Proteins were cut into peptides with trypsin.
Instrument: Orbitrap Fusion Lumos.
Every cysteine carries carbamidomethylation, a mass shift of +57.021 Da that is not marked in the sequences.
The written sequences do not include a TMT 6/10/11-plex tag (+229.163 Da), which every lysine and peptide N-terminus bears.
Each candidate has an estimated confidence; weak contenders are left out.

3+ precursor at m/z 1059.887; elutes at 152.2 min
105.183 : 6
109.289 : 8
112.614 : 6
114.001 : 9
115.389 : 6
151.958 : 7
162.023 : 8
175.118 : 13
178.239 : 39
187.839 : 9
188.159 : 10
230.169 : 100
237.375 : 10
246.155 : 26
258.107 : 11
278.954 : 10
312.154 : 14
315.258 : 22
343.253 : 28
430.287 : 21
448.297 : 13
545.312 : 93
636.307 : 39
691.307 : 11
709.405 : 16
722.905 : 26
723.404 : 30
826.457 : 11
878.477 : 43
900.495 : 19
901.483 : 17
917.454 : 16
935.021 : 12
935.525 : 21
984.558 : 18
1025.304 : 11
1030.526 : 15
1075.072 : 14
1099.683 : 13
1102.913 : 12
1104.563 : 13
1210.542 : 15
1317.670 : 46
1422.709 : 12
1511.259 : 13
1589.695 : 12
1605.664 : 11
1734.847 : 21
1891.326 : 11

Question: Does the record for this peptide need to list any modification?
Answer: Modified: yes (deamidation on N3).

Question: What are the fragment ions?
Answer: 175.118 = y1 +R; 246.155 = y2 +A; 636.307 = y5 +NFE; 1210.542 = y10; 1422.709 = y12 +LV; 343.253 = b1 +I; 430.287 = b2 +S; 545.312 = b3 +N[+0.9840]; 901.483 = b7; 1030.526 = b8 +E; 722.905 = b10++ +GK; 878.477 = b13++ +PVD; 935.021 = b14++ +L; 984.558 = b15++ +V; 315.258 = a1; 312.154 = internal-PVD; 230.169 = intact tag; 723.404 = b10++ M+1; 935.525 = b14++ M+1

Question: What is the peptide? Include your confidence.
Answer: ISN[+0.9840]GGLEEGKPVDLVLSCVDNFEAR
Assignment confidence: 99%